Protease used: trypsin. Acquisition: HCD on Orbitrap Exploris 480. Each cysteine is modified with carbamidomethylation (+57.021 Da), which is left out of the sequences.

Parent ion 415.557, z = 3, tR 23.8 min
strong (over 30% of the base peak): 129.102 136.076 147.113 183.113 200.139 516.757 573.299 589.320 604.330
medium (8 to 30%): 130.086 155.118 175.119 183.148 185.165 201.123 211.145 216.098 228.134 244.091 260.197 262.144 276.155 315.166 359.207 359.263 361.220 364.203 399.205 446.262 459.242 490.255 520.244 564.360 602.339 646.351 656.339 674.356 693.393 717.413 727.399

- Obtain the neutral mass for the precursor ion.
  Neutral mass: 1243.649 Da; formula: (m/z − 1.00728) × 3.

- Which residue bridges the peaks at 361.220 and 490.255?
  It works out to 129.035, which fits glutamate (E) (residue mass 129.043).

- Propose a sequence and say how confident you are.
  1. VLDRDGVEVSR	99%

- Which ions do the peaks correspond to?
  y10++ 573.299; y9++ 516.757; y4 490.255; y1 175.119; a2 185.165; b6 656.339; y6 646.351; y8++ 459.242; y6-NH3++ 315.166; y3 361.220

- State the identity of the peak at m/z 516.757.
  At m/z 516.757: y9++, corresponding to the last 9 residues (DRDGVEVSR), charge 2+.

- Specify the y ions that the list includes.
  y1, y3, y4, y6, y8, y9 and y10.

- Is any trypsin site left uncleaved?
  Uncut after R4; total 1.

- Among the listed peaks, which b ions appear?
  b6.